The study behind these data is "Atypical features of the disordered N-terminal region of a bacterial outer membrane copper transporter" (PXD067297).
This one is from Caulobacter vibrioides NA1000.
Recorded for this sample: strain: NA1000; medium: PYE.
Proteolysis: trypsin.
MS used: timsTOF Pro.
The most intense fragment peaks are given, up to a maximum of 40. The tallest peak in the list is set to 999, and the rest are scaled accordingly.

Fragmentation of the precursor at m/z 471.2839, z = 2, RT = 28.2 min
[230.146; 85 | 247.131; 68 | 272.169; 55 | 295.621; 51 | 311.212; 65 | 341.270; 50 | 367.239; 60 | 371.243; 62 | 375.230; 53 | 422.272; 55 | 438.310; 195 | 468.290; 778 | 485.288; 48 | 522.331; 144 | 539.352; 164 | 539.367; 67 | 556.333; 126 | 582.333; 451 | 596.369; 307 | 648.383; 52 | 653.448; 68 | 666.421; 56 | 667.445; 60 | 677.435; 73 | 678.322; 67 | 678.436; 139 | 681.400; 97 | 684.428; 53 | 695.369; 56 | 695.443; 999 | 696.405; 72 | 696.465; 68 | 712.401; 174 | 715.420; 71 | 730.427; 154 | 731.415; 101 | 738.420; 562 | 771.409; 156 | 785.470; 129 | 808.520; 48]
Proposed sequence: GVTKPIVLD
ID confidence: 0.99
Mods: none | Chemical formula: C43H76N10O13 | Calculated mass: 940.5593 Da | Mass error: -6.5 ppm | Bond coverage: 6 of 8 | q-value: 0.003 | Species: Caulobacter vibrioides | Observed mass: 940.553 Da | Specificity: one end was not made by the enzyme | Stretches of unproven order: G1-V2, P5-I6
Identified fragments:
a3	230.146
y2	247.131
y5	556.333
b6	596.369
y6-18	666.421
a7	667.445
b7-18	677.435
y6	684.428
b7	695.443
y7	785.470
b8	808.520